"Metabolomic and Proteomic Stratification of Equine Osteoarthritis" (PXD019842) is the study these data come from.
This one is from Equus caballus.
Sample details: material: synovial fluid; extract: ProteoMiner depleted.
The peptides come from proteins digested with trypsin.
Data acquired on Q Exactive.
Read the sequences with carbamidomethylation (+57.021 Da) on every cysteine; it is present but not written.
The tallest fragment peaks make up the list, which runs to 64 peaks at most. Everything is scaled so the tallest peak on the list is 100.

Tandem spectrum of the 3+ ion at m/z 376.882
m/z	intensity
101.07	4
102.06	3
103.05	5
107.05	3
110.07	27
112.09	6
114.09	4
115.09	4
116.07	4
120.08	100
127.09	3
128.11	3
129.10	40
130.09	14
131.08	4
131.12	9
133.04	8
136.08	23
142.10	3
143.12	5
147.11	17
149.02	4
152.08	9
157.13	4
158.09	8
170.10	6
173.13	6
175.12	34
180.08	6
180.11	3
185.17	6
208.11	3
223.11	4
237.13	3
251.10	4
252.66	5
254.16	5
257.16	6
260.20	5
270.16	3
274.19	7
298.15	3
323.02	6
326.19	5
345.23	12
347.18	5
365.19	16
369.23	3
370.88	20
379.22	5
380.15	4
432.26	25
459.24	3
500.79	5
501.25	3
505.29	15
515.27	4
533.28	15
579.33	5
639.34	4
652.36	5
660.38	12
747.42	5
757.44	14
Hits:
1) QPRPAFSAVR (99%)
Modified residues: none | Calculated monoisotopic mass: 1127.6200 Da | Matched intensity: 45% | Bonds covered: 7 of 9 | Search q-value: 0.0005 | Observed mass: 1127.624 Da | Specificity: one end was not made by the enzyme
Labelled peaks: 120.08 = imm F, 175.12 = y1, 432.26 = y4, 370.88 = parent-H2O³⁺, 365.19 = b3-NH3, 533.28 = b5-NH3, 345.23 = y3, 158.09 = y1-NH3, 274.19 = y2, 257.16 = y2-NH3, 112.09 = imm R-NH3, 579.33 = y5, 747.42 = y7, 500.79 = y9²⁺, 254.16 = PR internal, 101.07 = a1, 208.11 = b2-H2O